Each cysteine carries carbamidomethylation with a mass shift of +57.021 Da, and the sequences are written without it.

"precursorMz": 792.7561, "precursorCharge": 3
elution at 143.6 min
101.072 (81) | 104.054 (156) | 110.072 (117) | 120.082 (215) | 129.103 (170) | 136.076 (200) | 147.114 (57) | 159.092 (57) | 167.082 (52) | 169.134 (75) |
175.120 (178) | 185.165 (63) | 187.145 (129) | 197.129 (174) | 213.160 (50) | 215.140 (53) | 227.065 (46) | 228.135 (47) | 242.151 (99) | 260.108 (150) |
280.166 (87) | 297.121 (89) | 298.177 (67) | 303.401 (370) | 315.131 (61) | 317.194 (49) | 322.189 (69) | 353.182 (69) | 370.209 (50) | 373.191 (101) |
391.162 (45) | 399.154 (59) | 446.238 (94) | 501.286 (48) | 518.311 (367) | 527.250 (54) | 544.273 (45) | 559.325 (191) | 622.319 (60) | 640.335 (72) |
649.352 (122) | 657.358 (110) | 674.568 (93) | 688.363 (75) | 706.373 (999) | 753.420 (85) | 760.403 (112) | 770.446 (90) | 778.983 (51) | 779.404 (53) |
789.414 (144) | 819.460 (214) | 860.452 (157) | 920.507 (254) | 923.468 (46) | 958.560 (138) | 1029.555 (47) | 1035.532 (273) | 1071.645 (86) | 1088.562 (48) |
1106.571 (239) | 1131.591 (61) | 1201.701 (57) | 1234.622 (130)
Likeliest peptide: LTTNNLLMQLQADTIGMPVFR
Confidence: secure, 99%
Lower-ranked matches: none close
Modifications: none
Elemental formula: C104H174N28O31S2
Monoisotopic mass: 2375.2341 Da
Precursor mass error: +5.2 ppm
Bond coverage: 14 of 20
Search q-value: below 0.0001
Protein: glycerol kinase (Gk2, Q961K9)
Protein's organism: Drosophila melanogaster
Measured neutral mass: 2375.246 Da
Stretches of unproven order: L1-T2, T3-N5, M8-L10, P18-V19
Peak annotations: 175.12 -> y1+; 322.19 -> y2+; 518.31 -> y4+; 649.35 -> y5+; 706.37 -> y6+; 819.46 -> y7+; 920.51 -> y8+; 1035.53 -> y9+; 1106.57 -> y10+; 1234.62 -> y11+; 860.45 -> y15++; 215.14 -> b2+; 544.27 -> b5+; 657.36 -> b6+; 770.45 -> b7+; 501.29 -> y4-NH3+; 1088.56 -> y10-H2O+; 197.13 -> b2-H2O+; 298.18 -> b3-H2O+; 527.25 -> b5-NH3+; 640.34 -> b6-NH3+; 753.42 -> b7-NH3+; 187.15 -> a2+; 228.14 -> internal NL; 242.15 -> internal QL; 260.11 -> internal MQ; 315.13 -> internal QAD; 370.21 -> internal QLQ; 373.19 -> internal LMQ; 101.07 -> immonium Q; 104.05 -> immonium M; 120.08 -> immonium F

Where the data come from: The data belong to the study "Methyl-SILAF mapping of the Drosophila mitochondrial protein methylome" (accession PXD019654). Species of origin: Drosophila melanogaster. Proteins were cut into peptides with trypsin. Tandem mass spectra were obtained by HCD.